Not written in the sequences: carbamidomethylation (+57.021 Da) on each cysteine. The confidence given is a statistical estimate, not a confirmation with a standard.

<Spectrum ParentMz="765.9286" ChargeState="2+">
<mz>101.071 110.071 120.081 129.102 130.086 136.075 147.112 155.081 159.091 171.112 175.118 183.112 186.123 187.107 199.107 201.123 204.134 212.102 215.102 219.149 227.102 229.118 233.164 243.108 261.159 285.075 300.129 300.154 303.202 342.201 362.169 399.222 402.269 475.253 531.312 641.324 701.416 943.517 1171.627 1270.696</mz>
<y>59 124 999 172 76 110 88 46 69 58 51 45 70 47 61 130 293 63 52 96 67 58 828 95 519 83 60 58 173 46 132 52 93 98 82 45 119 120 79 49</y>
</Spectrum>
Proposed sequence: LFVDINQGLEVVGK
Estimated confidence: almost certain, 99%
Could also be: n/a
PTMs: none
Formula: C70H115N17O21
Monoisotopic mass: 1529.8453 Da
Precursor error: -1.8 ppm
Bonds covered: 10 of 13
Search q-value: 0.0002
From protein: Inter alpha-trypsin inhibitor, heavy chain 4 (Itih4, F7EYF5)
Neutral mass: 1529.843 Da
Order not shown by the fragments: L1-F2, N6-Q7, G8-L9
Identified fragments:
  101.071 immonium Q
  120.081 immonium F
  129.102 y1-H2O
  130.086 y1-NH3
  147.112 y1
  171.112 GL internal
  186.123 y2-H2O
  187.107 y2-NH3
  201.123 DI-CO internal
  204.134 y2
  215.102 VD internal
  229.118 DI internal
  233.164 a2
  243.108 NQ internal
  261.159 b2
  300.129 NQG internal
  300.154 GLE internal
  303.202 y3
  342.201 LEV internal
  362.169 FVD internal
  399.222 GLEV internal
  402.269 y4
  475.253 b4
  531.312 y5
  701.416 y7
  943.517 y9
  1171.627 y11
  1270.696 y12

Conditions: Sample from Rattus norvegicus. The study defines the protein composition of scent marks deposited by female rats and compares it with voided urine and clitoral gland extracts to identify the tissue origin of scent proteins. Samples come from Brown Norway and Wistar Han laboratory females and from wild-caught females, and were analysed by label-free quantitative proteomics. Scent marks, urine or clitoral gland extracts diluted in 25 mM ammonium bicarbonate, in-solution trypsin digestion; nanoLC C18 (50 cm) 3-40% acetonitrile gradient, Q Exactive or Q Exactive HF, DDA top-10 HCD, label-free quantification. Sample conditions: method: nanoLC-MS/MS, data-dependent acquisition, label-free. The protease used was trypsin.